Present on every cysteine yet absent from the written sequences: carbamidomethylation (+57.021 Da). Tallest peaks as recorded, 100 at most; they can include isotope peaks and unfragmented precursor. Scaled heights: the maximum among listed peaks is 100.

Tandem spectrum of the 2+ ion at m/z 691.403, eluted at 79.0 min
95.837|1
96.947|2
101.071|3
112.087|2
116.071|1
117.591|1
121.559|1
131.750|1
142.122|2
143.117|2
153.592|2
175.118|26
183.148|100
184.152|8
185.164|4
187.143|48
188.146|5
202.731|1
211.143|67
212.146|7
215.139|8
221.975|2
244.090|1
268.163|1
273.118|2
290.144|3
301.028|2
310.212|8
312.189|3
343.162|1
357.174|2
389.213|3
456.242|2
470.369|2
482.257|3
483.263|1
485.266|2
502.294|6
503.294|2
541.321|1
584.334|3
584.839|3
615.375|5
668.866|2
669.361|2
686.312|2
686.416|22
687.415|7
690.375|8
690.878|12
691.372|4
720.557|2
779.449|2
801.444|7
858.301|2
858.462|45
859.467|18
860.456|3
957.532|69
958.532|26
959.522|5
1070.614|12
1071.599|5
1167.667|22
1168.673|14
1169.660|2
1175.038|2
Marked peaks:
m/z 112.09: R-NH3 immonium
m/z 175.12: y1
m/z 183.15: int. IP-CO
m/z 184.15: int. IP-CO+i
m/z 187.14: a2
m/z 188.15: a2+i
m/z 211.14: int. IP
m/z 212.15: int. IP+i
m/z 215.14: b2
m/z 244.09: int. GDA
m/z 273.12: y2-NH3
m/z 290.14: y2
m/z 310.21: int. PIV
m/z 312.19: b3
m/z 357.17: int. GDAI
m/z 389.21: y3
m/z 482.26: int. PIVGD
m/z 483.26: int. PIVGD+i
m/z 485.27: y4-NH3
m/z 502.29: y4
m/z 503.29: y4+i
m/z 584.33: y11^2
m/z 584.84: y11^2+i
m/z 615.38: y5
m/z 686.42: y6
m/z 687.42: y6+i
m/z 801.44: y7
m/z 858.46: y8
m/z 859.47: y8+i
m/z 957.53: y9
m/z 958.53: y9+i
m/z 1070.61: y10
m/z 1167.67: y11
m/z 1168.67: y11+i
Candidate: TIPIVGDAILVDR (near certain)
Elemental formula: C62H108N16O19; Bonds covered: 11 of 12; Stretches of unproven order: T1-I2

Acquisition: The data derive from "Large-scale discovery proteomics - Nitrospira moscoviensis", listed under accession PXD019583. The sample was sourced from Nitrospira moscoviensis. The sample: run type: fraction series; strain: M-1; genome: NZ_CP011801.1; material: cells; medium: NOB mineral salts medium with nitrite; setting: membrane bioreactor, steady state; extract: soluble protein fraction, high pH reversed-phase fractionated; fraction: high pH fraction 5. Digestion: trypsin. Instrument = Q Exactive.